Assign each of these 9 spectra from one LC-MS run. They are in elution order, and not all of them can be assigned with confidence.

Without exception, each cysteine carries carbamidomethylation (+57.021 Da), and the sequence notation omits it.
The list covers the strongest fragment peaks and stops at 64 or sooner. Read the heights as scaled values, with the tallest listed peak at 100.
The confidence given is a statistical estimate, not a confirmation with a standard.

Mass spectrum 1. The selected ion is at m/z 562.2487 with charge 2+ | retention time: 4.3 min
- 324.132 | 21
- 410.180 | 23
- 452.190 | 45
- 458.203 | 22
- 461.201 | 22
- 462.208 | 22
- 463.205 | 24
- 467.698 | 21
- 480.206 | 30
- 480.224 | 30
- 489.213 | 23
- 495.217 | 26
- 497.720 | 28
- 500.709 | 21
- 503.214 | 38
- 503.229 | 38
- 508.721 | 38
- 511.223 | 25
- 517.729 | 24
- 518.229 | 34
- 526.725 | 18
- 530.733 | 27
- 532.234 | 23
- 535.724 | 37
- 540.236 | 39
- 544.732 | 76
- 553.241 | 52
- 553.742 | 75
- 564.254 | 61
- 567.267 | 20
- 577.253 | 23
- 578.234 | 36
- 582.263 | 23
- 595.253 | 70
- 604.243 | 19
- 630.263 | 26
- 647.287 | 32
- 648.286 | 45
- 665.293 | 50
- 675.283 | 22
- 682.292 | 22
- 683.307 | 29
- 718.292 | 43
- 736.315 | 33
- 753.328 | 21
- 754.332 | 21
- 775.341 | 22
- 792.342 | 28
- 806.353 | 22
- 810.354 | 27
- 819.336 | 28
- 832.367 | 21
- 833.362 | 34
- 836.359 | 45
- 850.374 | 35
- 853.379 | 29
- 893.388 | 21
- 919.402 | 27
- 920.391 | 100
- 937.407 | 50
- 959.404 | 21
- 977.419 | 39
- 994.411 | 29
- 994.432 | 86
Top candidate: unidentified

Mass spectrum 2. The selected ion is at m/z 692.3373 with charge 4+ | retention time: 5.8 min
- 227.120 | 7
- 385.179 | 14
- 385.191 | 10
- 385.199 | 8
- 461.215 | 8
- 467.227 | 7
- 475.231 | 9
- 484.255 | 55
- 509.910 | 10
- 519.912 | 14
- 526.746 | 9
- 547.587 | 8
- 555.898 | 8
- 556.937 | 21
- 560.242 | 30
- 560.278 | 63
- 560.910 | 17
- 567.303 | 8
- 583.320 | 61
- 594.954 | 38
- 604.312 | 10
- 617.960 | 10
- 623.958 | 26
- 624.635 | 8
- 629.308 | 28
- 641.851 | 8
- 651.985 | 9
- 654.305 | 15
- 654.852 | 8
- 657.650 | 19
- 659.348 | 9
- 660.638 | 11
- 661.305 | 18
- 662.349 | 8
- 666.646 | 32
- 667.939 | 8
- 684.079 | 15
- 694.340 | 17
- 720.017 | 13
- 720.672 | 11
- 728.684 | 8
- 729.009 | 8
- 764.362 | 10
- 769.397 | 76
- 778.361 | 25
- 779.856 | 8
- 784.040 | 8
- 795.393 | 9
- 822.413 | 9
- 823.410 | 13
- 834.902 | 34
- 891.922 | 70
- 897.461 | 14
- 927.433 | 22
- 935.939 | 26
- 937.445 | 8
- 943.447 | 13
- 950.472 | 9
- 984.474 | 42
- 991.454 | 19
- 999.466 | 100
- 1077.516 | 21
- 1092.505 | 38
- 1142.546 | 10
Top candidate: unassigned

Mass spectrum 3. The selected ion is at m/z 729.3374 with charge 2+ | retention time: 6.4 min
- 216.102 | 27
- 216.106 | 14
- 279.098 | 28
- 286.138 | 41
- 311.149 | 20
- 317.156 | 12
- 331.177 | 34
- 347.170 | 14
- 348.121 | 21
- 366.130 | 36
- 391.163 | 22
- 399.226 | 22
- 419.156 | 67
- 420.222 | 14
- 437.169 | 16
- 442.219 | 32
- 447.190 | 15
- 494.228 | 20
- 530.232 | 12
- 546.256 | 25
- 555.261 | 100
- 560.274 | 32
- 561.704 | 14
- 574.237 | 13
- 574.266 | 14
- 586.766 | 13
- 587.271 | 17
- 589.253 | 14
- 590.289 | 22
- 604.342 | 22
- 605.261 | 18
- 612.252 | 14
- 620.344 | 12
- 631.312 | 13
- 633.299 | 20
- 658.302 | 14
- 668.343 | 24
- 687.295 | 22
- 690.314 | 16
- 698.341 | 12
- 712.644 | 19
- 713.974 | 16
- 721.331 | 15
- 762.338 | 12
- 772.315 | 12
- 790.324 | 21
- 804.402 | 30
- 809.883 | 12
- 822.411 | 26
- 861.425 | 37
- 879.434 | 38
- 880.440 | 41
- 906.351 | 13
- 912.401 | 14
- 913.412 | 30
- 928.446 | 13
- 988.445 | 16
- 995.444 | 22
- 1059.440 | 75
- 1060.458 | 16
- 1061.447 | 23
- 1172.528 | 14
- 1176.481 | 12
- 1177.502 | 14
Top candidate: VDALM(+15.99)DEINFM(+15.99)K
Probability correct: 50%
Other contenders: none of these, 50%
What each peak is: y4 (555.261), y8 (1059.440), b3 (286.138), b5 (546.256), y5 (668.343), b4 (399.226), y8-CH4SO (995.444), y5-CH4SO (604.342), b7 (790.324), y9^2 isotope (587.271), int(DALM(+15.99)) (447.190), y9 (1172.528), y7 (912.401), y9^2 (586.766), b7-H2O (772.315), y8^2 (530.232)

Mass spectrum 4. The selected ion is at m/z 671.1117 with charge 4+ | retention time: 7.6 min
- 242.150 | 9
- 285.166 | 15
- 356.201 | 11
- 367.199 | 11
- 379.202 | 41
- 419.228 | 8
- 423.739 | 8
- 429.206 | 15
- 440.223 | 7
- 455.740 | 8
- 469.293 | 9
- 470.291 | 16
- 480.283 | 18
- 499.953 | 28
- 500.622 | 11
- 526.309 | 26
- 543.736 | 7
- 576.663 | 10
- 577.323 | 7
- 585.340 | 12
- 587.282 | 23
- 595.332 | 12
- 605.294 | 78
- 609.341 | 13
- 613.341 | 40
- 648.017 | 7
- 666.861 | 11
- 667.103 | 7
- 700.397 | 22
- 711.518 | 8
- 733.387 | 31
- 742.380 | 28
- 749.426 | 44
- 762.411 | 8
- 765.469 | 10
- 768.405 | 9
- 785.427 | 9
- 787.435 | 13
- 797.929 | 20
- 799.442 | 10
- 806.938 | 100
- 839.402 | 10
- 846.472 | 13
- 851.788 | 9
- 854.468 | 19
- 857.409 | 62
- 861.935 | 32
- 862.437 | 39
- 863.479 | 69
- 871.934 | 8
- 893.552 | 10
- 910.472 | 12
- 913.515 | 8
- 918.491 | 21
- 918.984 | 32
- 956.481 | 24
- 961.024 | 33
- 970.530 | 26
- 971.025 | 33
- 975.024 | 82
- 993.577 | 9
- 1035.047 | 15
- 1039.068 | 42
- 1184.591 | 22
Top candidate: RQAIGSEDVIDVRPADLLKPEMTK
Probability correct: 99%
Other contenders: none
Explained intensity: 81% | Bond coverage: 15 of 23 | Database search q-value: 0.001
What each peak is: y14^2 (806.938), b18^2 (975.024), y5 (605.294), y15^2 (863.479), b8 (857.409), y13^2 (749.426), b19^2 (1039.068), y3 (379.202), b6 (613.341), b16^2 isotope (862.437), y17^2 isotope (971.025), b16^2 (861.935), b17^2 isotope (918.984), y6 (733.387), b7 (742.380), y13^3 (499.953), b5 (526.309), y17^2 (970.530), b9 (956.481), y5-H2O (587.282), b11 (1184.591), b17^2 (918.491), y14-H2O^2 (797.929), y15-H2O^2 (854.468), y8^2 (480.283), b2 (285.166), b8^2 (429.206), y18^2 (1035.047), y7 (846.472), b6-H2O (595.332), b3 (356.201), y6^2 (367.199), prec-NH3^4 (666.861), b8-H2O (839.402), int(AIG) (242.150), b21^3 (768.405), b4 (469.293), y7^2 (423.739), int(RPAD) (440.223)

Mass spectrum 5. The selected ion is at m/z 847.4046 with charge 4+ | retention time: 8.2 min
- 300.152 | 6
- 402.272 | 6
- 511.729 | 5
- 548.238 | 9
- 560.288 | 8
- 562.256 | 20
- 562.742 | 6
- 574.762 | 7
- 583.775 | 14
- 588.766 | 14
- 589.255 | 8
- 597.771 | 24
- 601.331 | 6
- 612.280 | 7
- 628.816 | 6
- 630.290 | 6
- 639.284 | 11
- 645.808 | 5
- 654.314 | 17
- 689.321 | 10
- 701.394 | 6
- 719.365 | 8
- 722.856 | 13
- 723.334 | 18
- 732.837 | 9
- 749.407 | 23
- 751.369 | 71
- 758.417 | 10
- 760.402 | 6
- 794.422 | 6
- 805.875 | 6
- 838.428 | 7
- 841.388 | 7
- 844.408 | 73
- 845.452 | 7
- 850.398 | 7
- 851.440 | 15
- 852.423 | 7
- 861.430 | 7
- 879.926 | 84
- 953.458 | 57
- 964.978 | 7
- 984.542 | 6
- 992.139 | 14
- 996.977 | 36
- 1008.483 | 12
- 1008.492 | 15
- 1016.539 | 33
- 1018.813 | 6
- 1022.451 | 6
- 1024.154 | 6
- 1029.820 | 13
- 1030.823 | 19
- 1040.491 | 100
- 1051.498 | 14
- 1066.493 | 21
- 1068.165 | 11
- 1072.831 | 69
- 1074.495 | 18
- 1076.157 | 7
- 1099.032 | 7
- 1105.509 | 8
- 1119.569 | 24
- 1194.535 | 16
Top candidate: AVENGADHIDTAISSFAWGTSHPGTESM(+15.99)VAALK
Probability correct: 70%
Other contenders: AVENGADHIDTAISSFAWGTSHP(+15.99)GTESMVAALK, 15%
These differ only in where the modification sits.
What each peak is, taking the likeliest candidate: y20^2 (1040.491), y17^2 (879.926), y16^2 (844.408), y15^2 (751.369), y31^3 (1072.831), y18^2 (953.458), y19^2 (996.977), b12^2 (597.771), y11 (1119.569), b11^2 (562.256), b13^2 (654.314), b12 (1194.535), y20-CH4SO^2 (1008.492), b12-H2O^2 (588.766), y14^2 (722.856), y30^3 (1029.820), b14-NH3^2 (689.321), b15-NH3^2 (732.837), y15-CH4SO^2 (719.365), y11^2 (560.288), b12-NH3^2 (589.255), y19-CH4SO^2 (964.978), b17-H2O^2 (841.388), b17^2 (850.398), b16-H2O^2 (805.875), y4 (402.272), b10 (1022.451), b3 (300.152), y12^2 (628.816), b10^2 (511.729)

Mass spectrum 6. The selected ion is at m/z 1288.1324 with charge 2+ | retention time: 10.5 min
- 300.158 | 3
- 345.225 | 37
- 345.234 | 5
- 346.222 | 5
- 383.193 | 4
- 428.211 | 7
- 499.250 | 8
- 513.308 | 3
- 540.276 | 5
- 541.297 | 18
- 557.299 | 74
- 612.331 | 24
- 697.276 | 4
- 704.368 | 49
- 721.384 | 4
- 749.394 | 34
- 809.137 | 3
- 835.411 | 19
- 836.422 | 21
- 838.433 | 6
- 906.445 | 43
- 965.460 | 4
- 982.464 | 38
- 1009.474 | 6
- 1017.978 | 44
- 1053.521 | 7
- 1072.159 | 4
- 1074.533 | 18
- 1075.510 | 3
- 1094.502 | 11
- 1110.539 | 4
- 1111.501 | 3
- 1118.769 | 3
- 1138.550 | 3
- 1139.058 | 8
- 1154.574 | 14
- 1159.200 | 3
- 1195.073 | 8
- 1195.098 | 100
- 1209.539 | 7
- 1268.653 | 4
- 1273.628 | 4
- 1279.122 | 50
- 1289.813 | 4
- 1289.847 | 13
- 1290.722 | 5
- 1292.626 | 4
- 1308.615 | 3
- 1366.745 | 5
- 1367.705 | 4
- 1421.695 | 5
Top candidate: ADIGALAHSEEDVLTFAMFPDIGR
Probability correct: 99%
Other contenders: none
Explained intensity: 86% | Bond coverage: 18 of 23 | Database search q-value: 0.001
What each peak is: y22^2 (1195.098), y5 (557.299), prec-H2O^2 (1279.122), y6 (704.368), y18^2 (1017.978), y8 (906.445), y17^2 (982.464), y3 (345.225), b8 (749.394), b7 (612.331), b9 (836.422), y7 (835.411), b6 (541.297), y19^2 (1074.533), y10 (1154.574), b11 (1094.502), y21^2 isotope (1139.058), y9 (1053.521), b12 (1209.539), b5 (428.211), y18-NH3^2 (1009.474), y5-NH3 (540.276), y12 (1366.745), b14 (1421.695), b10 (965.460), int(PDIG) (383.193), b13 (1308.615), y21^2 (1138.550), b3 (300.158)

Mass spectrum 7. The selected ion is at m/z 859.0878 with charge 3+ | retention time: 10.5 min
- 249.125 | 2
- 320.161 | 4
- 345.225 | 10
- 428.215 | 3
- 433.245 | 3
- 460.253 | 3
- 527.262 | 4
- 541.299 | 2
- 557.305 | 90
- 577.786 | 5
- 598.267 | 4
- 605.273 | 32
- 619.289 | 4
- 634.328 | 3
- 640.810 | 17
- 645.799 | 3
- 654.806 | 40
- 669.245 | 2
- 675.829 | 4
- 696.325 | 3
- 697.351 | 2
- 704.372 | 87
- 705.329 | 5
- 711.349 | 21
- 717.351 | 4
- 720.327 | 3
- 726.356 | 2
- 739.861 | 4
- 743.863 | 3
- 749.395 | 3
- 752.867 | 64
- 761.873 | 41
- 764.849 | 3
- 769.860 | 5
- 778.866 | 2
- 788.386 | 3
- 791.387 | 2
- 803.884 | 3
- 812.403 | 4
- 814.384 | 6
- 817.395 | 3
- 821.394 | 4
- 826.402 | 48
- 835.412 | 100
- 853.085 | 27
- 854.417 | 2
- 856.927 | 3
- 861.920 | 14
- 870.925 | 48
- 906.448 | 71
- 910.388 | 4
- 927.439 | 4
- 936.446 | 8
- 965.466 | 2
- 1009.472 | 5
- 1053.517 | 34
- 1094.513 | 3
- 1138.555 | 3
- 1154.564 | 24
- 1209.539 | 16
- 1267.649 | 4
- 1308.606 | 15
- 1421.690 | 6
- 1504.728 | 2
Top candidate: ADIGALAHSEEDVLTFAMFPDIGR
Probability correct: 99%
Other contenders: none
Explained intensity: 90% | Bond coverage: 16 of 23 | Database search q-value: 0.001
What each peak is: y7 (835.412), y5 (557.305), y6 (704.372), y8 (906.448), b15-H2O^2 (752.867), b17^2 (870.925), b16-H2O^2 (826.402), b15^2 (761.873), b13^2 (654.806), y9 (1053.517), b12^2 (605.273), prec-H2O^3 (853.085), y10 (1154.564), b14^2 (711.349), b12 (1209.539), b13 (1308.606), b17-H2O^2 (861.920), y3 (345.225), b18^2 (936.446), b14 (1421.690), y10^2 (577.786), y18-NH3^2 (1009.472), y9^2 (527.262), int(TFA) (320.161), b18-H2O^2 (927.439), y11 (1267.649), b13-H2O^2 (645.799), y4 (460.253), y11^2 (634.328), y7-H2O (817.395), b5 (428.215), y21^2 (1138.555), b11 (1094.513), int(LTFA) (433.245), b8 (749.395), b10 (965.466), b15-H2O (1504.728), int(TF) (249.125), b6 (541.299)

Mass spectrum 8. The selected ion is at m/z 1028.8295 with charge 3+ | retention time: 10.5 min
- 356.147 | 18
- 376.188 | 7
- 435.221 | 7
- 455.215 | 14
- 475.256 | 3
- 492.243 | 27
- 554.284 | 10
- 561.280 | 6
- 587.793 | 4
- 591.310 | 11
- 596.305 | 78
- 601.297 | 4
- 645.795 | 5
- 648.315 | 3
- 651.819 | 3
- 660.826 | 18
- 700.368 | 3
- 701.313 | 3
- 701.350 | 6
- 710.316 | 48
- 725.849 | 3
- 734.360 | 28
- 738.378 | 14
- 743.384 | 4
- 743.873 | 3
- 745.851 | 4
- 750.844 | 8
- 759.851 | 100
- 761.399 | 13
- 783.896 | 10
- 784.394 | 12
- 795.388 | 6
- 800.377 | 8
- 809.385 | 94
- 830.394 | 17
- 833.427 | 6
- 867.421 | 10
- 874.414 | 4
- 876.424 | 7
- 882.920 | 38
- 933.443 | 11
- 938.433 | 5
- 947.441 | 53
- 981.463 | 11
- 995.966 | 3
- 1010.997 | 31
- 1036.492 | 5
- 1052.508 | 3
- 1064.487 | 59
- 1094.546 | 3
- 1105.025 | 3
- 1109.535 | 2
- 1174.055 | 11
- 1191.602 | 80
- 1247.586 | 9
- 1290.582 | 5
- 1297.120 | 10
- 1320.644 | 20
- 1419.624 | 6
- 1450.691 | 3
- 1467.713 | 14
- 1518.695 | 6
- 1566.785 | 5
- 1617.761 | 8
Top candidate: HFYLSIDGMPEEVVFEPLNEFVGGGSSK
Probability correct: 95%
Other contenders: HFYLSIDGMPEEVVFEPLNEFVSGGGSK, 5%
Another sequence also explains some of the peaks.
Explained intensity: 97% | Bond coverage: 19 of 27 | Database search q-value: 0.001
What each peak is, taking the likeliest candidate: b13^2 (759.851), b14^2 (809.385), y12 (1191.602), y12^2 (596.305), b9 (1064.487), b16^2 (947.441), b12^2 (710.316), b15^2 (882.920), y19^2 (1010.997), y14^2 (734.360), y6 (492.243), y13 (1320.644), int(PEE) (356.147), y13^2 (660.826), y14 (1467.713), int(PEEV) (455.215), y8 (738.378), b6 (761.399), y15^2 isotope (784.394), b8 (933.443), y7 (591.310), y10 (981.463), b20^2 (1174.055), b22^2 (1297.120), int(PEEVV) (554.284), y9 (867.421), y15^2 (783.896), b21^2 (1247.586), b14 (1617.761), b14-H2O^2 (800.377), b13-H2O^2 (750.844), b7 (876.424), int(VFE) (376.188), y5 (435.221), b4 (561.280), b13 (1518.695), b12 (1419.624), y16^2 (833.427), int(PEEVVF) (701.350), b16-H2O^2 (938.433), y15 (1566.785), b11 (1290.582), a9 (1036.492), b11^2 (645.795), b6-H2O (743.384), y12-NH3^2 (587.793), int(PLNEF) (601.297), b18^2 (1052.508), b12-H2O^2 (701.313), y14-NH3^2 (725.849), b5 (648.315), b17^2 (995.966), int(EVVF) (475.256), y13-H2O^2 (651.819), y14-NH3 (1450.691), int(PLNEFV) (700.368), y21^2 (1105.025), y11 (1094.546), b19^2 (1109.535)

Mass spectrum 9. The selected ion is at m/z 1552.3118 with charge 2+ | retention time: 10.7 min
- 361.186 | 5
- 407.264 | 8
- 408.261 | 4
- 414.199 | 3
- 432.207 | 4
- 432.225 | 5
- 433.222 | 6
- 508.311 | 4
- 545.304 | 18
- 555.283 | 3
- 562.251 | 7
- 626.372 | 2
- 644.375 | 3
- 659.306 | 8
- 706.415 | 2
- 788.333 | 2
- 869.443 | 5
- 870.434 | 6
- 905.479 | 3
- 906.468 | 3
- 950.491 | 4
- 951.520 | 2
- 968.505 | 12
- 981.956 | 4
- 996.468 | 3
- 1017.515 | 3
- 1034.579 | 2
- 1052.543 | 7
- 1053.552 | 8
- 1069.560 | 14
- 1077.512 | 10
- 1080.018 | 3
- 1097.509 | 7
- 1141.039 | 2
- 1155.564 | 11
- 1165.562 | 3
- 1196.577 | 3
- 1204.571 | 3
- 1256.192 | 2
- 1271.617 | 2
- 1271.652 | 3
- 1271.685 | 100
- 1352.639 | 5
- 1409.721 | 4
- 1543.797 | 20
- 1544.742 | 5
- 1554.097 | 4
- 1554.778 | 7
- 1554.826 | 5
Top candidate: EDLGFPPLVTPTSQIVGTQAFFNVLAGER
Probability correct: 90%
Other contenders: none
Explained intensity: 67% | Bond coverage: 12 of 28 | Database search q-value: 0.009
What each peak is: y24^2 (1271.685), prec-NH3^2 (1543.797), y5 (545.304), b10 (1069.560), b9 (968.505), b6 (659.306), int(PPLV) (407.264), y9 isotope (1053.552), y9 (1052.543), b5 (562.251), b8 (869.443), y4 (432.225), y3 (361.186), b9-H2O (950.491), int(PPLVT) (508.311), y13 (1409.721), y6 (644.375), y8 (905.479), int(PTSQ) (414.199), y6-H2O (626.372)

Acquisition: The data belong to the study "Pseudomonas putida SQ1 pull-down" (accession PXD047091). The sample was taken from Pseudomonas putida. Recorded for this sample: strain: SQ1; material: cell lysate; medium: sulfoquinovose; extract: streptavidin pull-down, on-bead digest. The digesting enzyme was trypsin. Instrument for these spectra: Bruker Daltonics timsTOF series.